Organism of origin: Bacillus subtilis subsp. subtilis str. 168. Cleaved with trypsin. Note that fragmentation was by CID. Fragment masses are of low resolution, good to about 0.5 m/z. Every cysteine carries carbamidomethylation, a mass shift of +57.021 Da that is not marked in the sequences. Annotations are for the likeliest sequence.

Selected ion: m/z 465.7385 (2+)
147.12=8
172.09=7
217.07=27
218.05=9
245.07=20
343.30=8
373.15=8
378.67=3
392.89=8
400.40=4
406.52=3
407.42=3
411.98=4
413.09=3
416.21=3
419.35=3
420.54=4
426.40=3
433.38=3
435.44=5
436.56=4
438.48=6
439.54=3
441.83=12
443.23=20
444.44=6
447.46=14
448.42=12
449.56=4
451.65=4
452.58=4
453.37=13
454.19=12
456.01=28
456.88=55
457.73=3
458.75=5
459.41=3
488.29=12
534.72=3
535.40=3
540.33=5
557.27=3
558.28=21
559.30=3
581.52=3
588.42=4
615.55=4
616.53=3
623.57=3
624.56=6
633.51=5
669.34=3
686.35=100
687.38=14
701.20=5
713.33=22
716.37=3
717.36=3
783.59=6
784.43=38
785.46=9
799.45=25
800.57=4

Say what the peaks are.
147.12  y1+ +Q
443.23  y4+ +PQA
558.28  y5+ +D
686.35  y6+ +K
799.45  y7+ +L
245.07  b2+ +ML
373.15  b3+ +K
488.29  b4+ +D
713.33  b6+ +PQ
784.43  b7+ +A
540.33  y5-H2O+
669.34  y6-NH3+
217.07  a2+
557.27  a5+
456.88  precursor-H2O++
559.30  y5+ isotope
687.38  y6+ isotope
785.46  b7+ isotope
800.57  y7+ isotope

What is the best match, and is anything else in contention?
MLKDPQAQ (confident)